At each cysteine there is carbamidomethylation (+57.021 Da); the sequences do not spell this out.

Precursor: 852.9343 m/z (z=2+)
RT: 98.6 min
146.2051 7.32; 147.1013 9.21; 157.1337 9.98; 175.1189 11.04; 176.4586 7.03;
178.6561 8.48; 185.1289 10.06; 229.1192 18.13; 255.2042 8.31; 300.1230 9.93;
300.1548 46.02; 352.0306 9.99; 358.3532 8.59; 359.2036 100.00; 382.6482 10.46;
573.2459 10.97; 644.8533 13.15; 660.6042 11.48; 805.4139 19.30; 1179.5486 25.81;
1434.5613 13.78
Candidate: ALDLLDQMLAFDPSR
Confidence: very likely
Formula: C75H121N19O24S; Calculated monoisotopic mass: 1703.8553 Da; Share of listed intensity explained: 65%; Bond coverage: 6 of 14; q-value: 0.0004; Precursor neutral mass: 1703.854 Da; Order not fixed by the main ion series: A1-L2, D6-M8, L9-D12, P13-S14
Matched peaks:
ion	m/z
y(3)	359.2036
b(3)	300.1548
y(10)	1179.5486
y(7)	805.4139
internal LD	229.1192
y(1)	175.1189
b(2)	185.1289
a(2)	157.1337

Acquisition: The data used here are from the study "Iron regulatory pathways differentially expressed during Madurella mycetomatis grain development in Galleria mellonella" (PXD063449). Organism: Madurella mycetomatis. Experimental condition: strain: MM55; material: mycelia; treatment: iron limitation; time: 7 days; medium: iron-deplete yeast nitrogen base with glucose and glutamine, pH 6.5; extract: SDS lysate, FASP tryptic digest. The proteins were cleaved with trypsin. MS2 spectra: HCD, acquired on Q Exactive.